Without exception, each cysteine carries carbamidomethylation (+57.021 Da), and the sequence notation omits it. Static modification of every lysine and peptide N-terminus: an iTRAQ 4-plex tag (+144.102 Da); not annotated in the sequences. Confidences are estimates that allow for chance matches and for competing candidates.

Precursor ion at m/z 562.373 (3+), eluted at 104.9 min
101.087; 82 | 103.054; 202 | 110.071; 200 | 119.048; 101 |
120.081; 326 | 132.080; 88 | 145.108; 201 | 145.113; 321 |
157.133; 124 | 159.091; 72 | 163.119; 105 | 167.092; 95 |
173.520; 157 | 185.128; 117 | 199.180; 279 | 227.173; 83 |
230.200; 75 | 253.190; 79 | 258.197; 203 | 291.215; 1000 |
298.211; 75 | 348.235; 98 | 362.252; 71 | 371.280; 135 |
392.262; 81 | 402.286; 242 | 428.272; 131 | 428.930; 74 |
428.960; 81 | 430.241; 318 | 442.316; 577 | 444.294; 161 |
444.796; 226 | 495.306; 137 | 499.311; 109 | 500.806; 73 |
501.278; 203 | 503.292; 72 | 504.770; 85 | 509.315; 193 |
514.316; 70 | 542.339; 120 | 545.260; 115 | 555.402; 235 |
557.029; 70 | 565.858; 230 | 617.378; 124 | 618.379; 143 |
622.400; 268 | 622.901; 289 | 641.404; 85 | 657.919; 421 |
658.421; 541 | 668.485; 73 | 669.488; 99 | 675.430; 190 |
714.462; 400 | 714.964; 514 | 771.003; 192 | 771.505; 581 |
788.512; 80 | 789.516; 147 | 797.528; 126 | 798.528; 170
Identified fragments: 789.516 y5, 444.796 y6^2 +V, 509.315 y7^2 +E, 565.858 y8^2 +L, 622.400 y9^2 +L, 657.919 y10^2 +A, 714.462 y11^2 +I, 258.197 b1 +L, 371.280 b2 +I, 442.316 b3 +A, 555.402 b4 +L, 668.485 b5 +L, 797.528 b6 +E, 658.421 y4-H2O, 771.505 y5-H2O, 500.806 y7-NH3^2, 230.200 a1, 622.901 y9^2 13C, 714.964 y11^2 13C
Sequence: LIALLEVLSQKR(me) (85%)
Molecular formula: C72[13C]6H141N19[15N]2O19 | Bond coverage: 7 of 11 | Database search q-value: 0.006 | Measured neutral mass: 1684.097 Da | Order taken from the database: L8-R12

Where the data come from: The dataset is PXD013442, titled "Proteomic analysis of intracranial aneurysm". Species sampled: Homo sapiens. Experimental condition: material: brain vessel tissue; groups in itraq mix: control and three intracranial aneurysm subgroups (pooled). Protein digestion was performed with trypsin. Spectra from LTQ Orbitrap, fragmentation method HCD.